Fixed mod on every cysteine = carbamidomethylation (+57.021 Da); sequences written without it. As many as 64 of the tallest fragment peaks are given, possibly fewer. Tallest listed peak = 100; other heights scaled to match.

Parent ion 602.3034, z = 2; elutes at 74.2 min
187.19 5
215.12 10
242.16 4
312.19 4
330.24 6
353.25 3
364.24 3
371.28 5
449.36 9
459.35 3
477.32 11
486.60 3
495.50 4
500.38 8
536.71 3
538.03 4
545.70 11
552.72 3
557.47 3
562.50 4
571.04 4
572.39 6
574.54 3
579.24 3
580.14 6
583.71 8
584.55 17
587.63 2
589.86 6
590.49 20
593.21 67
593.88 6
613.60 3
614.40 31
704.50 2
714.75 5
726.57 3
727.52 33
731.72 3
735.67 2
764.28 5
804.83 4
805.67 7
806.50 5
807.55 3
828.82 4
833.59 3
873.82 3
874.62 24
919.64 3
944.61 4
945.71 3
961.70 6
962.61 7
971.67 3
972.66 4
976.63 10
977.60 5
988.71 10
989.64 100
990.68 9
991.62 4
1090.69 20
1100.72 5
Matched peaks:
a2 187.19
b2 215.12
b3-H2O 312.19
b3 330.24
y3-H2O 353.25
y3 371.28
a4 449.36
b4-H2O 459.35
b4 477.32
y4 500.38
y9^2+ 545.70
a5 562.50
b5-H2O 572.39
b5 590.49
precursor-H2O^2+ 593.21
y5 614.40
b6 704.50
y6 727.52
b7 833.59
y7 874.62
b8-H2O 944.61
b8-H2O iso1 945.71
b8 962.61
y8-H2O 971.67
y8-NH3 972.66
y8 989.64
y8 iso1 990.68
y9 1090.69
Proposed sequence: ITDFLNEESK(+8.01) (99%)
Elemental formula: C46[13C]6H82N10[15N]2O20 | Calculated monoisotopic mass: 1202.5910 Da | Precursor mass error: +1.0 ppm | Neutral mass: 1202.592 Da | Order taken from the database: S9-K10

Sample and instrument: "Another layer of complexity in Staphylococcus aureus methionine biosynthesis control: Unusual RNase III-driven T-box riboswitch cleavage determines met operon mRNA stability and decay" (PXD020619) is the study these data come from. Sample organism: Staphylococcus aureus subsp. aureus str. Newman. The proteins underwent trypsin digestion. The spectra were recorded with CID fragmentation. Fragment m/z values are accurate only to about 0.5.